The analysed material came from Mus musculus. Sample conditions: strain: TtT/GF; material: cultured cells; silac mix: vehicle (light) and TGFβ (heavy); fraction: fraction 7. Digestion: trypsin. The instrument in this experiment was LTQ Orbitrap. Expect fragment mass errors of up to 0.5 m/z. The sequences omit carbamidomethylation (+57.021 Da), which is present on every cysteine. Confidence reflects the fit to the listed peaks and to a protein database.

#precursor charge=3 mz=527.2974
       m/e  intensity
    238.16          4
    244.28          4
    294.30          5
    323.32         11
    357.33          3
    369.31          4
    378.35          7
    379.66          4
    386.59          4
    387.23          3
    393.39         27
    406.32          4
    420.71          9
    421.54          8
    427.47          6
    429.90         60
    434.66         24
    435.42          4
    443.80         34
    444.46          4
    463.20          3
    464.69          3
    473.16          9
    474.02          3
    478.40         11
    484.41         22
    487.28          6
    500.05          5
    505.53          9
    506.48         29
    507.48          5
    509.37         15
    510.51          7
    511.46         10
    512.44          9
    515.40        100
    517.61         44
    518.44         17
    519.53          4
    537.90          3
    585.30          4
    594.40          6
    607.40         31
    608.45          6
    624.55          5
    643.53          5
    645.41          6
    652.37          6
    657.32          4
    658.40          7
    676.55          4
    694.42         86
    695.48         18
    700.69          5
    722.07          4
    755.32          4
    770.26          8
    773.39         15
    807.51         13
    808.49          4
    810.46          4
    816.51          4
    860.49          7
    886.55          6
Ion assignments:
y2 +LR(+6): 294.30
y3 +V: 393.39
y4 +I: 506.48
y5 +T: 607.40
y6 +S: 694.42
y7 +I: 807.51
y13²⁺: 722.07
b5: 645.41
b5²⁺: 323.32
b7 +GA: 773.39
b7²⁺: 387.23
b8 +I: 886.55
b8²⁺: 443.80
b9²⁺ +S: 487.28
b10²⁺ +T: 537.90
b11²⁺ +I: 594.40
b12³⁺ +V: 429.90
b7-H2O: 755.32
b8-H2O²⁺: 434.66
b9-H2O²⁺: 478.40
y4 isotope: 507.48
y5 isotope: 608.45
y6 isotope: 695.48
y7 isotope: 808.49
Leading candidate: HEK(+6)EDGAISTIVLR(+6)
Match confidence: secure
Modifications: a heavy SILAC label on K3 and a heavy SILAC label on R14
Monoisotopic mass: 1578.8768 Da
Precursor mass error: -4.1 ppm
Explained intensity: 52%
Bonds covered: 8 of 13
Observed mass: 1578.870 Da
Order not fixed by the main ion series: E2-D5, G6-A7, L13-R14